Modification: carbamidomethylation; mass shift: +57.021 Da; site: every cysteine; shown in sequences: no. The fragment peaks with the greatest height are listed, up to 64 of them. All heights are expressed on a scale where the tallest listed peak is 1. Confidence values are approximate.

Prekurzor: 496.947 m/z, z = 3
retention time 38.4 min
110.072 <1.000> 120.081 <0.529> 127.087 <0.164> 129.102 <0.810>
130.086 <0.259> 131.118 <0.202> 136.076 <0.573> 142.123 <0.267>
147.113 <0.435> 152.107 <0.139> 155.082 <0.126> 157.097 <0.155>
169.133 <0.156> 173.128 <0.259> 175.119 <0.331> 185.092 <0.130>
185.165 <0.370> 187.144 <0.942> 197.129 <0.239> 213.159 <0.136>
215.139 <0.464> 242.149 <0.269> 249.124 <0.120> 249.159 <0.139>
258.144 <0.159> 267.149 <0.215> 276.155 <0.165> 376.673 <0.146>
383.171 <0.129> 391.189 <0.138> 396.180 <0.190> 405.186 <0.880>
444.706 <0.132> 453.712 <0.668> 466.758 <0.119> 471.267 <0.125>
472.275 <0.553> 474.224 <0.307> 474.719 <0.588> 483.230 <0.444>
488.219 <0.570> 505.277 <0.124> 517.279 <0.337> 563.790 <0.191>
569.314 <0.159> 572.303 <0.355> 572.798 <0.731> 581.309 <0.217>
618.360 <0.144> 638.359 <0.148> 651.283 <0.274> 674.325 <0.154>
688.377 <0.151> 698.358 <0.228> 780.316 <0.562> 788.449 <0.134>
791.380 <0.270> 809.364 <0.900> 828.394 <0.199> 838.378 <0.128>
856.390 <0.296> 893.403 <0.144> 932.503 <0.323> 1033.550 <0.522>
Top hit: LTIQTGSSTKPVEK - 99%
Molecular formula: C64H113N17O23
Theoretical neutral mass: 1487.8195 Da
Taxon: Homo sapiens
Assignments: 129.102: y1-H2O | 130.086: y1-NH3 | 147.113: y1 | 187.144: a2 | 197.129: b2-H2O | 215.139: b2 | 258.144: y2-H2O | 276.155: y2 | 466.758: y9 2+ | 472.275: y4 | 517.279: y10 2+ | 572.303: y11-H2O 2+ | 572.798: y11-NH3 2+ | 581.309: y11 2+ | 688.377: y13 2+ | 788.449: y7 | 932.503: y9 | 1033.550: y10

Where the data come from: Organism: Homo sapiens. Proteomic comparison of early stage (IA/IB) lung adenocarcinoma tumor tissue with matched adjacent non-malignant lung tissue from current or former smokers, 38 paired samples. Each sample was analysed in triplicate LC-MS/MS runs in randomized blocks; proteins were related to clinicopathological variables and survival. The sample: material: lung tissue; clinical group: lung adenocarcinoma tumor; method: nanoLC-MS/MS, Q Exactive Plus, data-dependent, label-free. Precursor fragmentation: HCD.